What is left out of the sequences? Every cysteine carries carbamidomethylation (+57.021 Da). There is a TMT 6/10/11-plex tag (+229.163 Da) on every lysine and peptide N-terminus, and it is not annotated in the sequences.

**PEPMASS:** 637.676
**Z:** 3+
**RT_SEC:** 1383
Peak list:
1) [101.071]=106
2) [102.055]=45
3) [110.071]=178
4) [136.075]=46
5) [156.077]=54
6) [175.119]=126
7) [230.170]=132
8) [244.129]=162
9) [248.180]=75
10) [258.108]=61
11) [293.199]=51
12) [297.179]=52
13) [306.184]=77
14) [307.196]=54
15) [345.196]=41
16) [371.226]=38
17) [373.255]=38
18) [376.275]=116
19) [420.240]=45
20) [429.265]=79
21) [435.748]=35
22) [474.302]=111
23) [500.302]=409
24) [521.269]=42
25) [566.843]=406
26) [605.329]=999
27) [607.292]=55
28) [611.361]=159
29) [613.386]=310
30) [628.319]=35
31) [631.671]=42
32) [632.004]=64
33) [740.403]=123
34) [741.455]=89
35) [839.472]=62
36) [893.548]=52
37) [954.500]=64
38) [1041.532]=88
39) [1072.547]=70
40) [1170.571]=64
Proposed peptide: AQAIQESDVEHTVVR
Confidence in the match: 99%
Runners-up: none close
Monoisotopic mass: 1910.0060 Da; Matched intensity: 52%; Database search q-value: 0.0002; Order not fixed by the main ion series: A1-Q2
Explained peaks:
  500.302 b3+
  613.386 b4+
  110.071 immonium H
  611.361 y5+
  230.170 cleaved tag
  175.119 y1+
  740.403 y6+
  474.302 y4+
  101.071 immonium Q
  1041.532 y9+
  429.265 b2+
  306.184 y5++
  1072.547 b8+
  954.500 y8+
  1170.571 y10+
  632.004 precursor-NH3+++
  839.472 y7+
  258.108 int. QE
  297.179 y5-H2O++
  102.055 immonium E
  420.240 y7++
  521.269 y9++
  631.671 precursor-H2O+++
  373.255 y3+

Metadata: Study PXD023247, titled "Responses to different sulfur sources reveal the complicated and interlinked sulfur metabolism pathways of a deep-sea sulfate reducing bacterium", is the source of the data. Sampled organism(s): Oceanidesulfovibrio marinus. Recorded for this sample: run type: fraction series; strain: CS1; material: cells. Proteins were digested with trypsin. Instrument: Q Exactive Plus (fragmentation by HCD).